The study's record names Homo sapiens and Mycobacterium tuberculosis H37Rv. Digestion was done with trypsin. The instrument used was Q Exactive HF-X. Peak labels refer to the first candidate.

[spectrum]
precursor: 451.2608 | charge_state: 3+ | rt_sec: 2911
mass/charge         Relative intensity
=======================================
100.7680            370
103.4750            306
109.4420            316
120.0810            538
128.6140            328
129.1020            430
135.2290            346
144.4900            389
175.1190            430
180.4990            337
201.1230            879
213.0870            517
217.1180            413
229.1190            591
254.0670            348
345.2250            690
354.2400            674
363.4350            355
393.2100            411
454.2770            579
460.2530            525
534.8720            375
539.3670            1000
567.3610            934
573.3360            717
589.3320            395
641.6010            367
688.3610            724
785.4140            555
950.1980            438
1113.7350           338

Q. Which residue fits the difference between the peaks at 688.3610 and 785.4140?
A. The gap is 97.0530, which matches proline (P), residue mass 97.0528.

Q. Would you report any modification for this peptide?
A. The answer is no.

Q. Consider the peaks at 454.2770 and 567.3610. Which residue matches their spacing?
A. The difference is 113.0840, which corresponds to leucine or isoleucine (L/I), residue mass 113.0841.

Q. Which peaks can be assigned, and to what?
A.
175.1190	y1+ +R
345.2250	y3+ +GI
460.2530	y4+ +D
573.3360	y5+ +L
688.3610	y6+ +D
785.4140	y7+ +P
393.2100	y7++
454.2770	b4+
567.3610	b5+ +L
589.3320	b11++
539.3670	a5+

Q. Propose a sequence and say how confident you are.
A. RIPSLPDLDGIR [near certain]

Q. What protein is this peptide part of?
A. Ferredoxin reductase (Rv0688, P95034, Mycobacterium tuberculosis), residues 125 to 136.

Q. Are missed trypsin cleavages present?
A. 1 left uncut: after R1.

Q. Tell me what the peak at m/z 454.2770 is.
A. Identity of m/z 454.2770: b4+ - the first 4 residues (RIPS), charge 1+.